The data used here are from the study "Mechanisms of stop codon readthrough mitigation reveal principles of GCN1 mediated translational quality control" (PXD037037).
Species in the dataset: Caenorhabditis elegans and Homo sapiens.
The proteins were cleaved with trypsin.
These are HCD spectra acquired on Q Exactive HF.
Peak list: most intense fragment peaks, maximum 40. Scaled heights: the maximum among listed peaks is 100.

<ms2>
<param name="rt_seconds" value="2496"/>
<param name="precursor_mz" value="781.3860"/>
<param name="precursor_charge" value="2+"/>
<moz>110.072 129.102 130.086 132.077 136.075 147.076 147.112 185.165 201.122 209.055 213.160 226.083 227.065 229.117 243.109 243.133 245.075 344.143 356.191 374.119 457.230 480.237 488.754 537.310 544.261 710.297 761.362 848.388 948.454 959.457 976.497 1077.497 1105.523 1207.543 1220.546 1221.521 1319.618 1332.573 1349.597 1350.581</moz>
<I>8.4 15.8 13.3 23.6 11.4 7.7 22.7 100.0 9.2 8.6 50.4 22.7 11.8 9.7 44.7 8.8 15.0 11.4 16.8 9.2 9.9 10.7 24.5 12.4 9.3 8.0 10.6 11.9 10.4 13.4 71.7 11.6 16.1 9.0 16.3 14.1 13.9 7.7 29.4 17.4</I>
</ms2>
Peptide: LVEDEPNNNSFRK, almost certain
Modified residues: none
Molecular formula: C66H104N20O24
Calculated mass: 1560.7532 Da
Explained intensity: 65%
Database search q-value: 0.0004
Organism: Caenorhabditis elegans
Neutral mass: 1560.757 Da
Matched peaks:
147.112 → y1
537.310 → y4
976.497 → y8
488.754 → y8++
1105.523 → y9
1220.546 → y10
1349.597 → y11
213.160 → b2
457.230 → b4
129.102 → y1-H2O
130.086 → y1-NH3
959.457 → y8-NH3
480.237 → y8-NH3++
544.261 → y9-H2O++
1332.573 → y11-NH3
185.165 → a2
201.122 → int(VE-CO)
227.065 → int(ED-H2O)
229.117 → int(VE)
245.075 → int(ED)
344.143 → int(VED)
374.119 → int(EDE)